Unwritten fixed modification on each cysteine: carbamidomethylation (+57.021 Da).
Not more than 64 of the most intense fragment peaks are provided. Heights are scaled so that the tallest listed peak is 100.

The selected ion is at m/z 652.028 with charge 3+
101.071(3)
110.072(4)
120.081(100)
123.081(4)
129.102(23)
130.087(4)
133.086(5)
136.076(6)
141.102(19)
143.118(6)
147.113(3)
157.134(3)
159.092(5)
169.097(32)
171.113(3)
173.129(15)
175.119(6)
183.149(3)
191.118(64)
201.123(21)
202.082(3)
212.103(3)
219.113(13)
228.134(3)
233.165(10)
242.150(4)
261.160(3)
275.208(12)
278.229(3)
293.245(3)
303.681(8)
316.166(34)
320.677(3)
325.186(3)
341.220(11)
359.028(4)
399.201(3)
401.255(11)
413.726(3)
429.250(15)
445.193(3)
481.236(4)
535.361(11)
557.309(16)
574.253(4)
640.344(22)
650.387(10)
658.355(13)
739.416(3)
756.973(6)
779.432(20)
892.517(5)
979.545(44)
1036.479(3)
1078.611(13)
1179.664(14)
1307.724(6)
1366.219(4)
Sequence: AFPAFLQTVSLEDFLKK (almost certain)
Modifications: none
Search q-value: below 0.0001
Species: Homo sapiens
Measured neutral mass: 1953.062 Da
Fragment assignments: 120.081 imm(F); 191.118 a2; 979.545 y8; 316.166 b3; 169.097 int. PA; 129.102 y1-H2O; 201.123 int. TV; 779.432 y6; 141.102 int. PA-CO; 557.309 int. PAFLQ; 173.129 int. TV-CO; 429.250 int. PAFL; 1179.664 y10; 1078.611 y9; 219.113 b2; 658.355 int. PAFLQT; 275.208 y2; 535.361 y4; 650.387 y5; 233.165 int. FL-CO; 1307.724 y11; 892.517 y7; 130.087 y1-NH3; 242.150 int. LQ; 101.071 imm(Q); 445.193 int. SLED; 147.113 y1; 261.160 int. FL

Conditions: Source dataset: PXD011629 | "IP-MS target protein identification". Recorded for this sample: material: SDS-PAGE gel band of immunoprecipitate; treatment: immunoprecipitation with monoclonal antibody; extract: antibody pull-down, in-gel digest. Peptides were generated by digestion with trypsin. Fragmented by HCD.